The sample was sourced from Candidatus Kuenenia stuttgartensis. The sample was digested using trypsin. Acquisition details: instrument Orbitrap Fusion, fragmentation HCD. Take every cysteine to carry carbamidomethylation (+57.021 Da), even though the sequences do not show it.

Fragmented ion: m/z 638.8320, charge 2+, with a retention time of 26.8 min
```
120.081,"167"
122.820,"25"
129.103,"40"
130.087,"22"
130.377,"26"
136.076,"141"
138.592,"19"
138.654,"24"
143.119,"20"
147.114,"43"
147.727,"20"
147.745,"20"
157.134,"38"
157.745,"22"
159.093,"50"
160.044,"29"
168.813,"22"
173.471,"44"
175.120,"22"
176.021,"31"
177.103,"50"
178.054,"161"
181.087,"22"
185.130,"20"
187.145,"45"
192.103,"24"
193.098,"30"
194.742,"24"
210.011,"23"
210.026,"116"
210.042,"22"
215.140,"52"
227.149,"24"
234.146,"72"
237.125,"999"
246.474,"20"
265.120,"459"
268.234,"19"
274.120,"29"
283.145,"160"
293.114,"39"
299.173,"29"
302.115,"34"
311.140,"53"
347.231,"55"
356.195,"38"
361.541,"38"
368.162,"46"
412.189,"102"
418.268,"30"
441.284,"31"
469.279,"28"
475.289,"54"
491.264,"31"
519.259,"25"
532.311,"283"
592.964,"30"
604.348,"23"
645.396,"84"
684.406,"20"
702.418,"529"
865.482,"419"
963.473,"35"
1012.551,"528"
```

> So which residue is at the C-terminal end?
That is lysine (K).

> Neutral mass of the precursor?
Using (m/z − 1.00728) × 2, the mass is 1275.649 Da.

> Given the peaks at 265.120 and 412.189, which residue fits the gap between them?
Observed difference: 147.069. Matching residue: phenylalanine (F). Residue mass: 147.068.

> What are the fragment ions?
* 147.114 = y1
* 234.146 = y2
* 347.231 = y3
* 418.268 = y4
* 475.289 = y5
* 532.311 = y6
* 645.396 = y7
* 702.418 = y8
* 865.482 = y9
* 1012.551 = y10
* 265.120 = b2
* 412.189 = b3
* 129.103 = y1-H2O
* 130.087 = y1-NH3
* 684.406 = y8-H2O
* 237.125 = a2
* 157.134 = internal AL-CO
* 185.130 = internal AL
* 283.145 = internal YF-CO
* 299.173 = internal IGGA
* 311.140 = internal YF
* 368.162 = internal FYG
* 120.081 = imm(F)
* 136.076 = imm(Y)

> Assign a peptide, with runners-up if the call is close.
TYFYGIGGALSK, 99%

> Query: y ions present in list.
y1, y2, y3, y4, y5, y6, y7, y8, y9 and y10.

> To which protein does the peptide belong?
Small ribosomal subunit protein uS13 (rpsM, Q1Q172, Kuenenia stuttgartiensis), residues 20 to 31.

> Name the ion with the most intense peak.
That peak, m/z 237.125, is a2: the first 2 residues (TY), charge 1+, minus CO.